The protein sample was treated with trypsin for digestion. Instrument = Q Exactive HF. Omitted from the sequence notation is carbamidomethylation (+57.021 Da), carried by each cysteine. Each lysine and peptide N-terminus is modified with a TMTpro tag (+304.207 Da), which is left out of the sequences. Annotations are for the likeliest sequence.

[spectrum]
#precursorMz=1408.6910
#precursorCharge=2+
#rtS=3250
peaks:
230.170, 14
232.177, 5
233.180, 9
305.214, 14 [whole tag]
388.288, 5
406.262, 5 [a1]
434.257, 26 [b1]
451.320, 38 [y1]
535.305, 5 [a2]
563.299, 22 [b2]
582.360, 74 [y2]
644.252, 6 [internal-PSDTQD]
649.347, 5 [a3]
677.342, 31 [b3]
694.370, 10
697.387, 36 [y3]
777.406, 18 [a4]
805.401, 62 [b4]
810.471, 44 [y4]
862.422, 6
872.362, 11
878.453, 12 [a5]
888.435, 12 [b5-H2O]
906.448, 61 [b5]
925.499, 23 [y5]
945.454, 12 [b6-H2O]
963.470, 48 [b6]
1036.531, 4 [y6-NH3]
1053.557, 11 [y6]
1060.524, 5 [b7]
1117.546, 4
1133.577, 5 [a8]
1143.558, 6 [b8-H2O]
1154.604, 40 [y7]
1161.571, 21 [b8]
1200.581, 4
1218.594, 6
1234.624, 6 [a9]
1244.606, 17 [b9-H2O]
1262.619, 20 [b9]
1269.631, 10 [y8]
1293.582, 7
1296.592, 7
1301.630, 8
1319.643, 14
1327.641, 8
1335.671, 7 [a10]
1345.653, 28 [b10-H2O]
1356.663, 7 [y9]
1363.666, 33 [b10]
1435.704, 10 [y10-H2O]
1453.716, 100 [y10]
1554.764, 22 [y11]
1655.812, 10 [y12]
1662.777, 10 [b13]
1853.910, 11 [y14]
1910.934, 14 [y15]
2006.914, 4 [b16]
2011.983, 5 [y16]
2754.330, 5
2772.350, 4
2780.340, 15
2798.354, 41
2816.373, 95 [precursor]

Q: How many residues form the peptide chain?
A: Residues: 20.

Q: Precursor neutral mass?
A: From (m/z − 1.00728) × 2 we get 2815.367 Da.

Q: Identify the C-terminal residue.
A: K, that is, lysine.

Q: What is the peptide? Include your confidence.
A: EENQTGPTTTPSDTQDLDMK
Confidence: 0.99